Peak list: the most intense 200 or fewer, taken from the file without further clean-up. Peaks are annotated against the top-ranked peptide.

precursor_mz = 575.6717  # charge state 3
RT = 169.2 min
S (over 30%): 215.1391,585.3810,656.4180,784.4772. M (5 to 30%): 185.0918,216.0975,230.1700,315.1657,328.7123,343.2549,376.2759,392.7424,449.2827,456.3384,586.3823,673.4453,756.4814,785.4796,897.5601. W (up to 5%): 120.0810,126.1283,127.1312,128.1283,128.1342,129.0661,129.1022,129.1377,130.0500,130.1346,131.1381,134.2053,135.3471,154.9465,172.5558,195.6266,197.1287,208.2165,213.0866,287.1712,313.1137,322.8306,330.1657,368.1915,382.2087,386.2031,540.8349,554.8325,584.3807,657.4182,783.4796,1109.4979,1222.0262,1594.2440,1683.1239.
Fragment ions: 215.1391 y2 +PV, 330.1657 y3 +D, 343.2549 b1 +[+229.1629]-L, 456.3384 b2 +L, 585.3810 b3 +E, 656.4180 b4 +A, 784.4772 b5 +Q, 897.5601 b6 +I, 197.1287 y2-H2O, 756.4814 a5, 185.0918 DP-CO internal, 213.0866 DP internal, 216.0975 TGG internal, 315.1657 TGGV internal, 230.1700 intact tag, 126.1283 tag reporter, 127.1312 tag reporter, 128.1283 tag reporter, 128.1342 tag reporter, 129.1377 tag reporter, 130.1346 tag reporter, 131.1381 tag reporter, 586.3823 b3 M+1, 657.4182 b4 M+1, 785.4796 b5 M+1
Proposed peptide: [+229.1629]-LLEAQIATGGVIDPV [99%]
Formula: C75[13C]4H134N17[15N]O24
Monoisotopic mass: 1723.9923 Da
Precursor mass error: +0.6 ppm
Backbone bonds with an ion: 8 of 14
Neutral mass: 1723.993 Da
Specificity: one end was not made by the enzyme
Residues the ladder does not order: A7-I12, P14-V15

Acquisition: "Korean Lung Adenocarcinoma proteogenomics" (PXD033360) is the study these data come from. Material from Homo sapiens was analysed. Experimental condition: material: lung tissue; clinical group: never-smoker lung adenocarcinoma without EGFR or ALK alteration; extract: tryptic peptides, high-pH reversed-phase fraction, global proteome; fraction: 12. The proteins had been digested by trypsin. Instrument: Q Exactive (fragmentation by HCD).